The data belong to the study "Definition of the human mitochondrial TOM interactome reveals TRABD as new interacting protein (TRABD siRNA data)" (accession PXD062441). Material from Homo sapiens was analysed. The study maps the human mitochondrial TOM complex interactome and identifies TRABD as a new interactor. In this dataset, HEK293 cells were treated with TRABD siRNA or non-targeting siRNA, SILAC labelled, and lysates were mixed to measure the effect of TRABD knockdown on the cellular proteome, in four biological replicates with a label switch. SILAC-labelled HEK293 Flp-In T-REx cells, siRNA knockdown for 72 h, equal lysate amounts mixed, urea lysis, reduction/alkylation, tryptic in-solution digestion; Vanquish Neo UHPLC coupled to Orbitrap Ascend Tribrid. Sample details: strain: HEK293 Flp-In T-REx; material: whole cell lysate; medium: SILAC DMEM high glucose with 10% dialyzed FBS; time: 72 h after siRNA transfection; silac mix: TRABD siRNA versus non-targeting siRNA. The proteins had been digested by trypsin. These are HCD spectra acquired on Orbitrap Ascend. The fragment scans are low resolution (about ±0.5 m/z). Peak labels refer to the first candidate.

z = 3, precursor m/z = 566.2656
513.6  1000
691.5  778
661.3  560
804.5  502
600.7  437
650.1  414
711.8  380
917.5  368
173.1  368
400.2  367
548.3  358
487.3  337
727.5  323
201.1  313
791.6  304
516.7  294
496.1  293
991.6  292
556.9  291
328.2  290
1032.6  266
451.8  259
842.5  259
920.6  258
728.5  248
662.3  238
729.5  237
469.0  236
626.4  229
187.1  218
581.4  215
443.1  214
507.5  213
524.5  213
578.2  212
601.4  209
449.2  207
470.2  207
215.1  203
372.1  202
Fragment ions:
ion	m/z
y7-H2O²⁺	451.8
y8²⁺	496.1
y10²⁺	581.4
y11²⁺	661.3
y12²⁺	711.8
y6	791.6
y7	920.6
y8	991.6
Proposed sequence: NC[+57.0215]TC[+57.0215]GLAEELEK[+8.0142]EK[+8.0142]
P(correct): 99%
Molecular formula: C55[13C]12H113N15[15N]4O27S2
Monoisotopic mass: 1695.7779 Da
Precursor mass error: -1.7 ppm
Matched intensity: 20%
Bond coverage: 6 of 13
Species: Homo sapiens
Neutral mass: 1695.775 Da